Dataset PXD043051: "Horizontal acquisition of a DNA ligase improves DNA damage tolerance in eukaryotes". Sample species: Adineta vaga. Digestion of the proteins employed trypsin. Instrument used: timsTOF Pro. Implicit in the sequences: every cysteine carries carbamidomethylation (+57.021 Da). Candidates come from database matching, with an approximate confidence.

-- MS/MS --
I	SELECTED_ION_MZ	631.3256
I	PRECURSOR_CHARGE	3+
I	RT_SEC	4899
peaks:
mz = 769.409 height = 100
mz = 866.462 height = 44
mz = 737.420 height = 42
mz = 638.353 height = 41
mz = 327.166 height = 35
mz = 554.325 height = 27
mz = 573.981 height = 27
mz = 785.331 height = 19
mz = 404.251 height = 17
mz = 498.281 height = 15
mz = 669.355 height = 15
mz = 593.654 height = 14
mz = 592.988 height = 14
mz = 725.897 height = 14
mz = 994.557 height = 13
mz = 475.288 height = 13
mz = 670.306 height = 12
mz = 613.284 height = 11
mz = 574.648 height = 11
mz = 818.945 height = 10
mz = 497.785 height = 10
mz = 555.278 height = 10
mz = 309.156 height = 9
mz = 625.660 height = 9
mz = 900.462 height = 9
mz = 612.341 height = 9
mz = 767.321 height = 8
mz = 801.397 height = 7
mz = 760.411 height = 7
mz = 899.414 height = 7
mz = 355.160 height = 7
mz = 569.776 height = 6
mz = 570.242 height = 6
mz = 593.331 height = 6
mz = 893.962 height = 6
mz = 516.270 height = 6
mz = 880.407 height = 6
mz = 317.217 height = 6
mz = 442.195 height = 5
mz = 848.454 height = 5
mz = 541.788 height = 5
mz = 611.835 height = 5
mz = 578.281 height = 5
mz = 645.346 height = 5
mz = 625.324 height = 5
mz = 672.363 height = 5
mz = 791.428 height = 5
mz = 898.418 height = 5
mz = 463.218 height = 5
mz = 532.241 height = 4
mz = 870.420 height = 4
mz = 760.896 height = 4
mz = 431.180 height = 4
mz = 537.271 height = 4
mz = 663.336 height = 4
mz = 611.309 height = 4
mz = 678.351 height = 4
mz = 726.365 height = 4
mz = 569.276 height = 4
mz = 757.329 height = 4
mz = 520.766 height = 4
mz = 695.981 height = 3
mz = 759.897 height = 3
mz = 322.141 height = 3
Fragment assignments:
317.217  y3+
322.141  YAS internal
327.166  a4+
355.160  b4+
404.251  y4+
431.180  SLDD internal
442.195  b5+
463.218  EVYA internal
475.288  y5+
497.785  y9++
537.271  b6-H2O+
554.325  y10++
555.278  b6+
569.276  b11-H2O++
573.981  y16+++
578.281  b11++
592.988  y17+++
611.835  y11++
625.324  parent-H2O+++
625.660  parent-NH3+++
638.353  y6+
669.355  y12++
670.306  b7+
725.897  y13++
737.420  y7+
760.411  y14-H2O++
760.896  y14-NH3++
767.321  b8-H2O+
769.409  y14++
785.331  b8+
818.945  y15++
848.454  y8-H2O+
866.462  y8+
870.420  a9+
880.407  b9-H2O+
898.418  b9+
994.557  y9+
Proposed sequence: DGT[Dehydrated]VSLDDLKEVYASLGK 55%; D[Dehydrated]GTVSLDDLKEVYASLGK 30%
These differ only in where the modification sits.
Observed mass: 1890.955 Da